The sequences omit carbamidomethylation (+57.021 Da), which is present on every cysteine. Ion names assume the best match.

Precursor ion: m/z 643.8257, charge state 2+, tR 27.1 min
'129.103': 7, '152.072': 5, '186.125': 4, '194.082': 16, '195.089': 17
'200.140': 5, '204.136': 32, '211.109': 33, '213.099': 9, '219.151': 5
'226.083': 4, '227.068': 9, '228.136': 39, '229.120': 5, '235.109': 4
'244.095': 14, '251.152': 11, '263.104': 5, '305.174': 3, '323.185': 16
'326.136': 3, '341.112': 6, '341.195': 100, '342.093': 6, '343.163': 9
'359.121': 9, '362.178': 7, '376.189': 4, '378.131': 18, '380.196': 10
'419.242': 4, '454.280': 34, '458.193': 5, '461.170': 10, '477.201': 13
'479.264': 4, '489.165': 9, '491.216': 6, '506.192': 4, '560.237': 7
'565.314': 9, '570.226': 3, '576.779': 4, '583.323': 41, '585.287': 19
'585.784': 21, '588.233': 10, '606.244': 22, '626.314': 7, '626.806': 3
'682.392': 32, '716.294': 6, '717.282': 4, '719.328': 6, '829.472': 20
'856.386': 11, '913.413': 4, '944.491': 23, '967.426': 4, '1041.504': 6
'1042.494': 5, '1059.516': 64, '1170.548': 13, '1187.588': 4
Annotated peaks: 204.136 -> y2, 341.195 -> y3, 454.280 -> y4, 583.323 -> y5, 682.392 -> y6, 944.491 -> y8, 1059.516 -> y9, 1187.588 -> y10, 228.136 -> b2, 343.163 -> b3, 458.193 -> b4, 129.103 -> y1-18, 186.125 -> y2-18, 323.185 -> y3-18, 565.314 -> y5-18, 1041.504 -> y9-18, 1042.494 -> y9-17, 1170.548 -> y10-17, 585.287 -> y10-18^2, 585.784 -> y10-17^2, 211.109 -> b2-17, 326.136 -> b3-17, 588.233 -> b5-17, 200.140 -> a2, 195.089 -> internal HG, 229.120 -> internal VE, 235.109 -> internal DF-28, 244.095 -> internal QD, 251.152 -> internal IH, 263.104 -> internal DF, 359.121 -> internal QDD, 376.189 -> internal FVE, 378.131 -> internal DDF, 380.196 -> internal EIH, 477.201 -> internal DDFV, 479.264 -> internal VEIH, 491.216 -> internal DFVE, 506.192 -> internal QDDF
Candidate: VQDDFVEIHGK, 0.99
Modifications: none
Molecular formula: C57H87N15O19
Mass error: +5.1 ppm
Matched intensity: 77%
Bond coverage: 9 of 10
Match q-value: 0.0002

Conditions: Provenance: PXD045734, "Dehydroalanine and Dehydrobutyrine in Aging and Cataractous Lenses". The sample is from Homo sapiens. Sample conditions: material: lens fiber cells; extract: urea-insoluble fraction. Protein cleavage by trypsin. Acquisition details: instrument Q Exactive, fragmentation HCD.